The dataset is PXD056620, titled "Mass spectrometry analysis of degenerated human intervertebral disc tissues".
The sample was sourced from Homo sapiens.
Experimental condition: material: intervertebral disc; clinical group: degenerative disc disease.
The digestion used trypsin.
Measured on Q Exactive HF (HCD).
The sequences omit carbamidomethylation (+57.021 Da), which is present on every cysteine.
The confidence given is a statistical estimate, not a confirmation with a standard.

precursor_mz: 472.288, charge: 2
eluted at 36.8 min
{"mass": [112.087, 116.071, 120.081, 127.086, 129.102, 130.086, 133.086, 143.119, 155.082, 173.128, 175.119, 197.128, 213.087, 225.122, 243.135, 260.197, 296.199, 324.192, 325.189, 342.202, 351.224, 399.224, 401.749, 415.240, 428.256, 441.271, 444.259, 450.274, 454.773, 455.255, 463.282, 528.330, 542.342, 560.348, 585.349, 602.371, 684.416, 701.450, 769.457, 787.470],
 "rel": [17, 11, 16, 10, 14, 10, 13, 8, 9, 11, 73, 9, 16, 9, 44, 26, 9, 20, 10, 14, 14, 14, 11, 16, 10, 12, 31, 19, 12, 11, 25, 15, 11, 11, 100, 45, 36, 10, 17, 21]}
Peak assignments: 175.119 -> y1; 602.371 -> y5; 351.224 -> y6^2+; 401.749 -> y7^2+; 243.135 -> b2; 342.202 -> b3; 399.224 -> b4; 769.457 -> b7; 415.240 -> y3-NH3; 528.330 -> y4-NH3; 585.349 -> y5-NH3; 684.416 -> y6-NH3; 225.122 -> b2-H2O; 324.192 -> b3-H2O; 463.282 -> p-H2O^2+; 112.087 -> imm. R-NH3
Assignment: (fo)-LTVGLTRR, probability 0.90
Modified residues: formylation on the N-terminus; Explained intensity: 59%; Bond coverage: 5 of 7; Protein match: Fibronectin (FN1, P02751); Location: 1029-1036; Order not fixed by the main ion series: L5-R7